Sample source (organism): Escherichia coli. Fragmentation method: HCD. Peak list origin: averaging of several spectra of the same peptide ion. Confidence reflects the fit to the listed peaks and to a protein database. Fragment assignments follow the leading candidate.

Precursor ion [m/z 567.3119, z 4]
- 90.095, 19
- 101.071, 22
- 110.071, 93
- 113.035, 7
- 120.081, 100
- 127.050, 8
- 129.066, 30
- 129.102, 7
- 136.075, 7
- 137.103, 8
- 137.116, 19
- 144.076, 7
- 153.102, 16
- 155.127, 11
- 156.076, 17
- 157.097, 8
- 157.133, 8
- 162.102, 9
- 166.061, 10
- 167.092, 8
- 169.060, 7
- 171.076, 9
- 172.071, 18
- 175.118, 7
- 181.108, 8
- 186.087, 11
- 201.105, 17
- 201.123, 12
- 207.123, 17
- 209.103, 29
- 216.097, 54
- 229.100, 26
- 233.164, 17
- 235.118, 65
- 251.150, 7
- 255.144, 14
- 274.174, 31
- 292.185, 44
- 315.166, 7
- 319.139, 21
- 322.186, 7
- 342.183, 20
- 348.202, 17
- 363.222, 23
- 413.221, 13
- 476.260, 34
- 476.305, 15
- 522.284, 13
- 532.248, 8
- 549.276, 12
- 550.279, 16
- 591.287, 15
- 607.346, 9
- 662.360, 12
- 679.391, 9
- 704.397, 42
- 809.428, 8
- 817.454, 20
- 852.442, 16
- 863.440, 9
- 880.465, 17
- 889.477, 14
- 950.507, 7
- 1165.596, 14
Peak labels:
155.13 y1 +K(+8)
292.19 y2 +H
363.22 y3 +A
476.31 y4 +L
607.35 y5 +M
704.40 y6 +P
889.48 y8 +GQ
216.10 b2 +TN
315.17 b3 +V
549.28 b5 +PH
662.36 b6 +I
809.43 b7 +F
880.47 b8 +A
1165.60 b11 +IGD
137.12 y1-H2O
274.17 y2-H2O
532.25 b5-NH3
863.44 b8-NH3
129.10 internal-VG-CO
157.10 internal-VG
181.11 internal-AH-CO
186.09 internal-GQ
201.11 internal-PM-CO
207.12 internal-PH-CO
209.10 internal-AH
229.10 internal-PM
235.12 internal-PH
251.15 internal-HI
322.19 internal-LAH
342.18 internal-PML
348.20 internal-PHI
413.22 internal-PMLA
550.28 internal-PMLAH
679.39 internal-PHIFAI
101.07 Q immonium
110.07 H immonium
120.08 F immonium
Proposed peptides: {"TNVPHIFAIGDIVGQPMLAHK(+8)": "99%"}
Mods: a heavy SILAC label on K21 | Explained intensity: 70% | Source protein: Dihydrolipoyl dehydrogenase (lpdA, P0A9P0) | Residues: 303-323 | Taxon: Escherichia coli | Residues the ladder does not order: T1-N2, P4-H5, I9-D11, I12-V13, G14-Q15